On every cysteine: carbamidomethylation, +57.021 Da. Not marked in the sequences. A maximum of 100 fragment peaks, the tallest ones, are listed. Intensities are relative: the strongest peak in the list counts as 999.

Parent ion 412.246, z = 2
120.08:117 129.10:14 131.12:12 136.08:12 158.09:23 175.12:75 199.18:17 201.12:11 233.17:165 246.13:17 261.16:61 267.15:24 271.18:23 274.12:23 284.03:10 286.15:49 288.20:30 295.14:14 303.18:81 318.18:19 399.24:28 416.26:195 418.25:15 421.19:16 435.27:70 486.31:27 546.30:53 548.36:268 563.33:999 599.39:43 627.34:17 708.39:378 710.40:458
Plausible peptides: {"LFFIGAR": 0.99}
Calculated mass: 822.4752 Da | Backbone bonds with an ion: 5 of 6 | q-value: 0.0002 | Species: Toxoplasma gondii
Annotation: 120.08 is imm(F), 158.09 is y1-17, 175.12 is y1, 233.17 is a2, 261.16 is b2, 267.15 is int. FF-28, 286.15 is y3-17, 295.14 is int. FF, 303.18 is y3, 318.18 is int. FIG, 399.24 is y4-17, 416.26 is y4, 546.30 is y5-17, 563.33 is y5, 710.40 is y6

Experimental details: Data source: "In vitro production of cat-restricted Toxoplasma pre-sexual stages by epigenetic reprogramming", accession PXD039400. The study's record names Homo sapiens and Toxoplasma gondii RH. Sample details: strain: RH AP2XII-1 mAID / AP2XI-2 mAID; material: infected human foreskin fibroblast cells; genotype: AP2XII-1 and AP2XI-2 conditional double knockdown (auxin-inducible degron); treatment: indole-3-acetic acid (AP2 depletion); time: 48 h; medium: DMEM with 10% fetal bovine serum. Proteins were cut into peptides with trypsin. Recorded on Q Exactive HF.